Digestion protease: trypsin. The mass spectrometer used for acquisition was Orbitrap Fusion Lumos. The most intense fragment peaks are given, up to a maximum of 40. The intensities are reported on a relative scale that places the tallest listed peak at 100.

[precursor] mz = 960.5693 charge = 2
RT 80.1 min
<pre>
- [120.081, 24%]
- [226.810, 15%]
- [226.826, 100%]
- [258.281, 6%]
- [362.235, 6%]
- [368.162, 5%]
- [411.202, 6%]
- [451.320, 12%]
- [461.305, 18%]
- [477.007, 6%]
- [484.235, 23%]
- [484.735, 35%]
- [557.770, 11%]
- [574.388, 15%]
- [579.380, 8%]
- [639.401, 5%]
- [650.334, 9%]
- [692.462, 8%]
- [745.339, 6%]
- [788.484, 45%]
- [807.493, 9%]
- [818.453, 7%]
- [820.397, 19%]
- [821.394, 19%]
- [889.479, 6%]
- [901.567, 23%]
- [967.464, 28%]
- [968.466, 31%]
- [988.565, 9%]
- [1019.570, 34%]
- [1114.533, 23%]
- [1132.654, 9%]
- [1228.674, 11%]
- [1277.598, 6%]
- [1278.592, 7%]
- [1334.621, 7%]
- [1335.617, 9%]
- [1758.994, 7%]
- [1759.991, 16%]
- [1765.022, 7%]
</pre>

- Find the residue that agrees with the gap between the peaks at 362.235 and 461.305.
  gap=99.070; residue=valine (V); residue mass=99.068

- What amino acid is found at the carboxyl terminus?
  Lysine [K].

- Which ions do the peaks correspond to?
  y1 at 451.320; y2 at 579.380; y3 at 692.462; y4 at 807.493; y6 at 1019.570; y7 at 1132.654; b1 at 362.235; b2 at 461.305; b3 at 574.388; b5 at 788.484; b6 at 901.567; b9 at 1228.674

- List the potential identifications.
  1. (tmtpro)-GVLVDIPDDIQK(tmtpro), probability 99%

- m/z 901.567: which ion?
  It is b6 at m/z 901.567: the first 6 residues (GVLVDI), charge 1+.

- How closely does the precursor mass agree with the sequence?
  From the calculated m/z, 960.5685, an error of +0.8 ppm follows.